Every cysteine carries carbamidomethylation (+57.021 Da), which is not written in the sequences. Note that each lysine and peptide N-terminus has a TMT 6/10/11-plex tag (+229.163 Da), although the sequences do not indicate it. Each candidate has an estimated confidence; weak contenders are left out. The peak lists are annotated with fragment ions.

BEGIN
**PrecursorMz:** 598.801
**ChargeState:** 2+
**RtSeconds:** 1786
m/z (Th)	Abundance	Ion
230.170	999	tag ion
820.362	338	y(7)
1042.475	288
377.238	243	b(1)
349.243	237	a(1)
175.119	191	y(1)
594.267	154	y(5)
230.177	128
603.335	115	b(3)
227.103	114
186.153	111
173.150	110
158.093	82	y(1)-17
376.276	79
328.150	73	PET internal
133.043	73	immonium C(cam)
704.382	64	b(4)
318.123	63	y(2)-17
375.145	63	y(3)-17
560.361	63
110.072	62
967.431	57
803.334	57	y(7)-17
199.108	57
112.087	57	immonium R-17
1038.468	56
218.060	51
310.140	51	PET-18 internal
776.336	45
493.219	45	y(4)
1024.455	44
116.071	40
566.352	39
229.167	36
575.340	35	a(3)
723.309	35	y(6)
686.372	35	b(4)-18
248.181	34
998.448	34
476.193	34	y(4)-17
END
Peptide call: FPETTGCR
Reliability: 99%
Other possibilities: none close
Modified residues: only the fixed ones
Elemental formula: C48[13C]4H82N13[15N]O16S
Calculated mass: 1195.5858 Da
Protein: Aspartyl/asparaginyl beta-hydroxylase (ASPH, Q12797)
Location: 654-661
Neutral mass: 1195.587 Da

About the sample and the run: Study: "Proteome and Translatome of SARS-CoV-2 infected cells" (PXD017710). Sampled organism(s): Homo sapiens. Sample details: run type: fraction series; material: cells; fraction: 4. Digestion: trypsin. Which instrument and fragmentation? Q Exactive HF and HCD.